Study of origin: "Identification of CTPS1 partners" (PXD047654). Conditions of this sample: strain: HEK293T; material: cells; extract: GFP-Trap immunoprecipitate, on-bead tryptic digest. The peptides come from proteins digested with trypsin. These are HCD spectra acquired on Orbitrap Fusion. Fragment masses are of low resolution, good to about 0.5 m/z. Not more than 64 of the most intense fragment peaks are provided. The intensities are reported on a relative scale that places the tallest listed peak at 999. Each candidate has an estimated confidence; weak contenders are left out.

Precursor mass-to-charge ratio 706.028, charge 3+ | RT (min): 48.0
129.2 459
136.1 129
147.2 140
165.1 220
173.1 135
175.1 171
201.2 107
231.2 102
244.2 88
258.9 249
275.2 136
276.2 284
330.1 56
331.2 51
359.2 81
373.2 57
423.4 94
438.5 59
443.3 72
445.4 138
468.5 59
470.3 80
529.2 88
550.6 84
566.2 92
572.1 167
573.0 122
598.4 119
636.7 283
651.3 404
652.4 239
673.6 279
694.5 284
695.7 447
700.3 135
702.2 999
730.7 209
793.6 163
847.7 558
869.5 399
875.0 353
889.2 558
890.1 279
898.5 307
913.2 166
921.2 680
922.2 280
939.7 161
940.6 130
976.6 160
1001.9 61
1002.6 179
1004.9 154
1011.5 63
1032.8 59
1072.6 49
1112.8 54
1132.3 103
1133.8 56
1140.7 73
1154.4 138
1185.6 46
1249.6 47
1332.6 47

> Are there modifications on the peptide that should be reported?
Reportable modification: yes; oxidation on M3.

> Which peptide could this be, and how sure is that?
FQM[Oxidation]AYSNLLRANMDGLKK
P(correct): 0.98

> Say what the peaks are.
129.2 y1-H2O; 136.1 Y immonium; 147.2 y1; 275.2 y2; 276.2 b2; 423.4 b3; 445.4 y4; 700.3 precursor-H2O³⁺; 730.7 y13²⁺; 847.7 y15²⁺; 921.2 y16²⁺; 1032.8 y9

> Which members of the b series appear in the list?
b2 and b3.

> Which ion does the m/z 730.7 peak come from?
m/z 730.7 represents y13²⁺, namely the last 13 residues (SNLLRANMDGLKK), charge 2+.

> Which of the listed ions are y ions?
y1, y2, y4, y9, y13, y15 and y16.

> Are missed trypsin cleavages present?
Yes, 2: after R10 and K17.